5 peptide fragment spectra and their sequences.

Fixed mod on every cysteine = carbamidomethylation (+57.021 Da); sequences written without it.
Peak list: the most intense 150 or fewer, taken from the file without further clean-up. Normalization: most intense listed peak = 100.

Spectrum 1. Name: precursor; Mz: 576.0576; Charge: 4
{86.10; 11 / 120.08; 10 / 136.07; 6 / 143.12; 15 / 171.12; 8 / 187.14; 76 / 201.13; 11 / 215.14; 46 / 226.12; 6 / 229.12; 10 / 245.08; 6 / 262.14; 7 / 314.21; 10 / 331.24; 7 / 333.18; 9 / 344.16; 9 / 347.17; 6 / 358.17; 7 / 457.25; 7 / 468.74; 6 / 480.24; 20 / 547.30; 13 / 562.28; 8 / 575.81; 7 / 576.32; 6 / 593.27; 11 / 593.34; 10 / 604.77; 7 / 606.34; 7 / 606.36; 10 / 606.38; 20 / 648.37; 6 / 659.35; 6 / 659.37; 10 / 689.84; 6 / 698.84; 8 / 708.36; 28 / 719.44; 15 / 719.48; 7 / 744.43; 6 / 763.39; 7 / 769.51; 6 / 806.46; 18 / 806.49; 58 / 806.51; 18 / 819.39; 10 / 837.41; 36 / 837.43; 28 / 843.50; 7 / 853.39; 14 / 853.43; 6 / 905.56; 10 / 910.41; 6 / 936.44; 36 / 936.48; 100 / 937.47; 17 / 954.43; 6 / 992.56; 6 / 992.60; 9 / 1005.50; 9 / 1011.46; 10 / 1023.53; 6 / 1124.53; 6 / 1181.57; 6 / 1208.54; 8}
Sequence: AVTGYRDPYTGQSVSLFQALK
Estimated confidence: high
Also possible: none in contention
Share of listed intensity explained: 15%; Backbone bonds with an ion: 8 of 20; Source protein: Plectin (PLEC, Q15149); Residues the ladder does not order: A1-V2, T3-T10, F17-K21
Matched peaks:
m/z 86.10: immonium L/I
m/z 120.08: immonium F
m/z 136.07: immonium Y
m/z 143.12: a2
m/z 171.12: b2
m/z 314.21: y3-17
m/z 606.36: y5
m/z 698.84: b13^2
m/z 719.44: y6
m/z 806.46: y7
m/z 905.56: y8
m/z 992.56: y9
m/z 1124.53: b10
m/z 1181.57: b11

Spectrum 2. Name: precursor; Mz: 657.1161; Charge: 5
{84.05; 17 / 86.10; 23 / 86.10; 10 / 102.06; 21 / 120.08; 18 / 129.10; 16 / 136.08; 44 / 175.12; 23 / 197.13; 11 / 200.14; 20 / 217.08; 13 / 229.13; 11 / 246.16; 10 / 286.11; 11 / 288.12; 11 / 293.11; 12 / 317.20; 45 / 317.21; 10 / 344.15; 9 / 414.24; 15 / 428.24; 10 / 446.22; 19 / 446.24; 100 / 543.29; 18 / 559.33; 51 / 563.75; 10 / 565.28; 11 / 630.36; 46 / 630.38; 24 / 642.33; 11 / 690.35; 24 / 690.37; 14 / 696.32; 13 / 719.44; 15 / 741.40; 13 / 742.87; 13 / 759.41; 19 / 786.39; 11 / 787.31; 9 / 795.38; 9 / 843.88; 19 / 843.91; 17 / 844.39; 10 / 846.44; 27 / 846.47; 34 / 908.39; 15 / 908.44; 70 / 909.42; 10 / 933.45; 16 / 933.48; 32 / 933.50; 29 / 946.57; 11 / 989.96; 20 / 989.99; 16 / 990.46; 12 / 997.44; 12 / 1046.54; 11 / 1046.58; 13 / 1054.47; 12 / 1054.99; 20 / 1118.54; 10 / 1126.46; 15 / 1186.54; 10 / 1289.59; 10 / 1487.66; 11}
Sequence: AKVDEFPLCGHMVSDEYEQLSSEALEAAR
Estimated confidence: very high
Also possible: none in contention
Share of listed intensity explained: 55%; Backbone bonds with an ion: 20 of 28; Source protein: Large ribosomal subunit protein uL16 (RPL10, P27635); Residues the ladder does not order: A1-K2, V3-D4, P7-V13
Matched peaks:
m/z 84.05: immonium E-18
m/z 86.10: immonium L/I
m/z 102.06: immonium E
m/z 120.08: immonium F
m/z 136.08: immonium Y
m/z 175.12: y1
m/z 200.14: b2
m/z 229.13: y2-17
m/z 246.16: y2
m/z 288.12: internal SEA
m/z 317.20: y3
m/z 344.15: internal VDE
m/z 414.24: b4
m/z 446.24: y4
m/z 543.29: b5
m/z 559.33: y5
m/z 630.36: y6
m/z 690.35: b6
m/z 741.40: y7-18
m/z 742.87: b13^2
m/z 759.41: y7
m/z 786.39: b14^2
m/z 843.88: b15^2
m/z 846.44: y8
m/z 908.39: b16^2
m/z 933.45: y9
m/z 989.96: b17^2
m/z 990.46: b17^2 M+1
m/z 1046.54: y10
m/z 1054.47: b18^2

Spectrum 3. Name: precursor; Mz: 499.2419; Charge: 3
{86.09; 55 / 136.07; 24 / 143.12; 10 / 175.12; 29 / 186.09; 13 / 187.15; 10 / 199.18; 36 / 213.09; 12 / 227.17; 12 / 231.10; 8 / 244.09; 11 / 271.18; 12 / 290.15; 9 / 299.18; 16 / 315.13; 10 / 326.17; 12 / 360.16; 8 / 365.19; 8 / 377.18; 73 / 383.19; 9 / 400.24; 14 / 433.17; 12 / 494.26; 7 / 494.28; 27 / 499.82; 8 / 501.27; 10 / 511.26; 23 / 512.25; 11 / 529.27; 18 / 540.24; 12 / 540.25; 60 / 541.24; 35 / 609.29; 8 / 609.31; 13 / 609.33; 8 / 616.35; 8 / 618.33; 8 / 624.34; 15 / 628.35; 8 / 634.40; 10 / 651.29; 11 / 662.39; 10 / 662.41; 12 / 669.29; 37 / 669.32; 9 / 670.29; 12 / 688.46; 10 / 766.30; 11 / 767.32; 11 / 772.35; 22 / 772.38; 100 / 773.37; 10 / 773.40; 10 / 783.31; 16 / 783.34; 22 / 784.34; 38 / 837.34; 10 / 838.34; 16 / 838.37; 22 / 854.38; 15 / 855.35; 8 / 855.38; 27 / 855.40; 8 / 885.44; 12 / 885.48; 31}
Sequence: AGGIETIANEYSDR
Estimated confidence: very high
Also possible: none in contention
Share of listed intensity explained: 37%; Backbone bonds with an ion: 10 of 13; Source protein: Heat shock 70 kDa protein 4 (HSPA4, P34932); Residues the ladder does not order: A1-G3, E5-T6
Matched peaks:
m/z 86.09: immonium L/I
m/z 136.07: immonium Y
m/z 175.12: y1
m/z 186.09: b3
m/z 290.15: y2
m/z 299.18: b4
m/z 315.13: internal ANE
m/z 360.16: y3-17
m/z 377.18: y3
m/z 501.27: a6
m/z 511.26: b6-18
m/z 529.27: b6
m/z 540.24: y4
m/z 624.34: b7-18
m/z 651.29: y5-18
m/z 669.29: y5
m/z 670.29: y5 M+1
m/z 766.30: y6-17
m/z 783.34: y6
m/z 837.34: y7-17
m/z 854.38: y7

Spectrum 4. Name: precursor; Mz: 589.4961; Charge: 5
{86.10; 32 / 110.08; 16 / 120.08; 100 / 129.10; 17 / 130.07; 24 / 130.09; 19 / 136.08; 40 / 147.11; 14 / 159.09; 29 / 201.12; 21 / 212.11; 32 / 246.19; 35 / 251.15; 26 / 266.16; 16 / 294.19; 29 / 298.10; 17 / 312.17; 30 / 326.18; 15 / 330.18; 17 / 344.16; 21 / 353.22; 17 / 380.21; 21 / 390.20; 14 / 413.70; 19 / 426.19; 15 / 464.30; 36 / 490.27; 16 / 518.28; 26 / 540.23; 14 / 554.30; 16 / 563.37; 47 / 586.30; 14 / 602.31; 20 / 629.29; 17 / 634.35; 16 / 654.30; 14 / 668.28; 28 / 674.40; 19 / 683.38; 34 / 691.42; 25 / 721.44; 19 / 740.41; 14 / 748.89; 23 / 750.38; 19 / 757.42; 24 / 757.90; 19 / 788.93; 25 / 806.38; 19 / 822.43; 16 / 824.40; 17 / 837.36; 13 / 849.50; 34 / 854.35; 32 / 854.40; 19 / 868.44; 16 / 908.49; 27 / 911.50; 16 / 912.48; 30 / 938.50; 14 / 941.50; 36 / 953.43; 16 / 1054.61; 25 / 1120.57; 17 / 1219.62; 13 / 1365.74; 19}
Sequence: IHECQWVVEDAPNPDVLLSHKDDVK
Estimated confidence: high
Also possible: none in contention
Share of listed intensity explained: 24%; Backbone bonds with an ion: 10 of 24; Source protein: Protein Niban 1 (NIBAN1, Q9BZQ8); Residues the ladder does not order: I1-H2, E3-C4, V8-A11, P12-N13, P14-V16, L18-V24
Matched peaks:
m/z 86.10: immonium L/I
m/z 129.10: y1-18
m/z 130.09: y1-17
m/z 147.11: y1
m/z 159.09: immonium W
m/z 251.15: b2
m/z 540.23: b4
m/z 668.28: b5
m/z 683.38: y12^2
m/z 788.93: y14^2
m/z 854.35: b6
m/z 941.50: y8
m/z 953.43: b7
m/z 1054.61: y9
m/z 1365.74: y12

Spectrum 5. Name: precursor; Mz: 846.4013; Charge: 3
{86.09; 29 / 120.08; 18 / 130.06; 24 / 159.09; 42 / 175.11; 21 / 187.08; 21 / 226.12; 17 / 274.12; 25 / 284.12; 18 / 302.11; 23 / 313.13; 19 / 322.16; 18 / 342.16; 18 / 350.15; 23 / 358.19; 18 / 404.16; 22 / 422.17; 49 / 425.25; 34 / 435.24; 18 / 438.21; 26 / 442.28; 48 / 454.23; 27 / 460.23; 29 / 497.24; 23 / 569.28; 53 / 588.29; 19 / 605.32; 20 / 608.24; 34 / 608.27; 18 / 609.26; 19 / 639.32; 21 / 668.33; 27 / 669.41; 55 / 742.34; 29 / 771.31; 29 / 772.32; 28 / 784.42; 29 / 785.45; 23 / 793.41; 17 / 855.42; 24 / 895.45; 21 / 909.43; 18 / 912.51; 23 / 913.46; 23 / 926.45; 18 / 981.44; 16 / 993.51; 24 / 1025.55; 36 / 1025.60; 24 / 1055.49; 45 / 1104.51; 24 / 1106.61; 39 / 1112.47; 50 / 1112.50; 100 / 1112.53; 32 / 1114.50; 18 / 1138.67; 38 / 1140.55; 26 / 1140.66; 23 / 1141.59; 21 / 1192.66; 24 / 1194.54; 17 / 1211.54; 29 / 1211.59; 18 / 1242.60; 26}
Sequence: TGLSNPDGLAVDWVGGNLYWCDK
Estimated confidence: high
Also possible: none in contention
Share of listed intensity explained: 25%; Backbone bonds with an ion: 9 of 22; Source protein: Prolow-density lipoprotein receptor-related protein 1 (LRP1, Q07954); Residues the ladder does not order: T1-G8, V11-D12, G15-L18, C21-K23
Matched peaks:
m/z 86.09: immonium L/I
m/z 159.09: immonium W
m/z 404.16: y3-18
m/z 422.17: y3
m/z 608.24: y4
m/z 742.34: b8
m/z 771.31: y5
m/z 772.32: y5 M+1
m/z 855.42: b9
m/z 909.43: b10-17
m/z 926.45: b10
m/z 1112.47: y9
m/z 1140.55: b12
m/z 1194.54: y10-17
m/z 1211.54: y10

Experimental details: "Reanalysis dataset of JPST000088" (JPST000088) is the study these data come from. The sample under study is from Homo sapiens. Human dermal fibroblast proteome digested, analysed without prefractionation on a two-meter-long monolithic silica C18 capillary column coupled to a TripleTOF 5600; searched with ProteinPilot, X!Tandem and Comet at 1% FDR. Digestion protease: trypsin. The instrument in this experiment was TripleTOF 5600.